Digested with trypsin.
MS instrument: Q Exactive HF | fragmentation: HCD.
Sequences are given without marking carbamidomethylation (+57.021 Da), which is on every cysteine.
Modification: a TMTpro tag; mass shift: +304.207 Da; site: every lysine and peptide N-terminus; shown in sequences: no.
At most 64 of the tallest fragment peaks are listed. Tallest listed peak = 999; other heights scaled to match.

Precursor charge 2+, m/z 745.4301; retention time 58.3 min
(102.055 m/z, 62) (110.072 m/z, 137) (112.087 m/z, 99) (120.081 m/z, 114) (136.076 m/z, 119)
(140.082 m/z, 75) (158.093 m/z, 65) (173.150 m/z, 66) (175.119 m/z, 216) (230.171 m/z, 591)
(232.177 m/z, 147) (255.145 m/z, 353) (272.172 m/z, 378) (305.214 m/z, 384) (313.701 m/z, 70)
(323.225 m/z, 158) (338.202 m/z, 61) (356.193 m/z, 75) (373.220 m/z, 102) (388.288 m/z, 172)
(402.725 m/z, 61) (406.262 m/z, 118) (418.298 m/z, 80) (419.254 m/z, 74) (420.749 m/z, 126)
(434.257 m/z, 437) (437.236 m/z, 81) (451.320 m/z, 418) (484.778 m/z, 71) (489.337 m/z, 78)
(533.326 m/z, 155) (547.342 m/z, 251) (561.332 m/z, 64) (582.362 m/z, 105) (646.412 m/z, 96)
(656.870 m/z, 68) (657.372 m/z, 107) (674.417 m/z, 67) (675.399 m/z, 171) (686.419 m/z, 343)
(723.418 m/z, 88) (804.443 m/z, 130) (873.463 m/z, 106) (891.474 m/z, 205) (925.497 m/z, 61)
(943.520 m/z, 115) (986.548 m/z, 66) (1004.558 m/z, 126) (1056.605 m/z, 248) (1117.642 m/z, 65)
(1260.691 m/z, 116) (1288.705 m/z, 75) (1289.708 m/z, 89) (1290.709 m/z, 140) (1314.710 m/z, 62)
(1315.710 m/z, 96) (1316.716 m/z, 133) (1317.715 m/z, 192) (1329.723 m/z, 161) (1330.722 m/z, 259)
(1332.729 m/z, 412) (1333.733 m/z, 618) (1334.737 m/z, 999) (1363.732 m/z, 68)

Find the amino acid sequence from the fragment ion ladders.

The precursor is at m/z 745.4301, its charge is 2+, and its neutral mass is 1488.846 Da.

Beginning at water plus a proton (19.018), read the y ions from the C-terminus:
y1 175.119: +156.101 = R
y2 272.172: +97.053 = P
y3 373.220: +101.048 = T
y 686.419: +313.199 = unidentified residues
y 943.520: +257.101 = a gap that could be A + W, or C(+57.02) + P, or E + Q
y 1056.605: +113.085 = L/I
Last y ion to whole peptide (MH+): 433.25 = E with the terminal +304.21

For the b series, read from the N-terminus and start from a proton (1.007):
b1 434.257: +433.250 = E with the terminal +304.21
b2 547.342: +113.085 = L/I
b3 675.399: +128.057 = Q
b4 804.443: +129.044 = E
b5 891.474: +87.031 = S
b6 1004.558: +113.084 = L/I
b7 1117.642: +113.084 = L/I
Subtracting water and the last b ion from MH+: 354.20 = unidentified residues

The peptide that matches is EIQESLLTPR, with a calculated mass of 1488.847 Da. Note that the steps do not separate L from I.

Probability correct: 99%
Peak labels: 434.257 is b_1; 305.214 is cleaved tag; 272.172 is y_2; 255.145 is y_2-NH3; 686.419 is y_6; 547.342 is b_2; 1056.605 is y_9; 175.119 is y_1; 891.474 is b_5; 675.399 is b_3; 804.443 is b_4; 1004.558 is b_6; 406.262 is a_1; 943.520 is y_8; 873.463 is b_5-H2O; 582.362 is y_5-NH3; 373.220 is y_3; 112.087 is imm(R-NH3); 356.193 is y_3-NH3; 986.548 is b_6-H2O; 158.093 is y_1-NH3; 1117.642 is b_7; 102.055 is imm(E)